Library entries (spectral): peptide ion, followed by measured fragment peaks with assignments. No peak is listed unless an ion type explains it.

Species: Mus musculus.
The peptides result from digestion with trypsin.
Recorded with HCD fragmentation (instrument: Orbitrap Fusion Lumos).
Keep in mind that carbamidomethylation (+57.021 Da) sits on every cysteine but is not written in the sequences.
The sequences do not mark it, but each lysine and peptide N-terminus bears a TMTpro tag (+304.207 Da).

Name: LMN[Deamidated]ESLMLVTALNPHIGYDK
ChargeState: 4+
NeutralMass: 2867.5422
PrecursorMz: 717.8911
mz: [104.053, 110.071, 286.176, 305.215, 418.298, 451.321, 518.793, 548.337, 549.341, 566.344, 567.316, 664.369, 680.879, 681.383, 729.405, 766.924, 786.432, 793.412, 816.459, 862.432, 880.436, 899.517, 993.528, 1036.564, 1124.573, 1133.635]
RelativeIntensity: [11, 10, 8, 100, 14, 32, 27, 8, 12, 8, 32, 10, 7, 7, 8, 21, 56, 17, 13, 46, 47, 23, 48, 10, 28, 10]
ion: ["imm. M", "imm. H", "internal TAL", "whole tag", "b1", "y1", "y6++", "y2-H2O", "b2", "y2", "y7++", "b3", "y9++", "y9++ isotope", "y3", "y11++", "y4", "b4", "y12++", "b5-H2O", "b5", "y5", "b6", "y6", "b7", "y7"]
Confidence: secure, 99%